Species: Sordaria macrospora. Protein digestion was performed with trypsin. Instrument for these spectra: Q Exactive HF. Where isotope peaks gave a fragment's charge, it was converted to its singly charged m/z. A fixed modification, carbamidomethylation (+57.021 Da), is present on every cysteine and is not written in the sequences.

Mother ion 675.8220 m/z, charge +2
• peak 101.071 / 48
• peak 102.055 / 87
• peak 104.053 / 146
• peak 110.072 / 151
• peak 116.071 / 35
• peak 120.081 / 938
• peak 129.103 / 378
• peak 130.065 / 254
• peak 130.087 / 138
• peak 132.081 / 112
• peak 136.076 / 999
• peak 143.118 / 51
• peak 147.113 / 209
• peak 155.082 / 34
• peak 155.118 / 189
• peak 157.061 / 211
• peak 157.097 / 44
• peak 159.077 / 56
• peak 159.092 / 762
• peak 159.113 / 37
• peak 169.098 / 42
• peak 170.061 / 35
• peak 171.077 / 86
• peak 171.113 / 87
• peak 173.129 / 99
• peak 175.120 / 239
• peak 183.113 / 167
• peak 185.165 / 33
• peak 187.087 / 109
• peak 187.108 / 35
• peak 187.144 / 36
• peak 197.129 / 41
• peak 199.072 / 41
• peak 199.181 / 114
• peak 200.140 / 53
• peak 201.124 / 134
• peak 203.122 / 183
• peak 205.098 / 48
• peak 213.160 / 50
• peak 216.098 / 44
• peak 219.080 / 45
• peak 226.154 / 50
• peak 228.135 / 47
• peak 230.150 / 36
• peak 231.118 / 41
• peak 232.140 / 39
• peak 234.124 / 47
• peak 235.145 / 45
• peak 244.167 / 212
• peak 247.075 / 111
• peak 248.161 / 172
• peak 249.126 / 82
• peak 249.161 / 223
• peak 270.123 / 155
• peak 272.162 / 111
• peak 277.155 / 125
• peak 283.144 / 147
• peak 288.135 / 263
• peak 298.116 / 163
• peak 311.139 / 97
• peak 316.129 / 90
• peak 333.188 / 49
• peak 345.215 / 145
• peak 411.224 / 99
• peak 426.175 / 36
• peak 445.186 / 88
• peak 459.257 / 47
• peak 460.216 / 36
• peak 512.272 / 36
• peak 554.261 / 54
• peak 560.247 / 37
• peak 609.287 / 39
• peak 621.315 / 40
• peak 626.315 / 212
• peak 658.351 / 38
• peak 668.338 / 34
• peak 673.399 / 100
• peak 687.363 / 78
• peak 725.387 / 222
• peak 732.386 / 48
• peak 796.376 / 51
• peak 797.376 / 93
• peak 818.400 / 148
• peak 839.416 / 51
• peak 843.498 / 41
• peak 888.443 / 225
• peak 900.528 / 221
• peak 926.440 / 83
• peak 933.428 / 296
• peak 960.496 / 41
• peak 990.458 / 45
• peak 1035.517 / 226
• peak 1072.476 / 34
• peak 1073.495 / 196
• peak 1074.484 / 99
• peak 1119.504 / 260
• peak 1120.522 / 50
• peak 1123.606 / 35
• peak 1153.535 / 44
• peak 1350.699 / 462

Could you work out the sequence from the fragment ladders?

Precursor at m/z 675.8220 and 2+, hence neutral mass 1349.629 Da.

The y ions, taken from the C-terminus, build up from water plus a proton (19.018):
y1 147.113: +128.095 = K
y2 248.161: +101.048 = T
y3 411.224: +163.063 = Y
y4 512.272: +101.048 = T
y5 626.315: +114.043 = N
y6 725.387: +99.072 = V
y7 888.443: +163.056 = Y
y8 1035.517: +147.074 = F
MH+ - last y ion: 315.12 = a gap that may be E + W (this step gives no order)

Sequence with mass gaps: [315.12 Da]FYVNTYTK.

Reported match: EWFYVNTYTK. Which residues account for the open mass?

315.12 Da is EW, whose residues add up to 315.122.
Total: 1349.629 Da calculated, 1349.629 Da from the precursor.

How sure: firm
Ions assigned:
102.055 a1
120.081 immonium F
129.103 y1-H2O
130.087 y1-NH3
136.076 immonium Y
147.113 y1
159.092 immonium W
230.150 y2-H2O
248.161 y2
288.135 a2
298.116 b2-H2O
316.129 b2
411.224 y3
445.186 b3-H2O
512.272 y4
609.287 y5-NH3
626.315 y5
725.387 y6
888.443 y7
1035.517 y8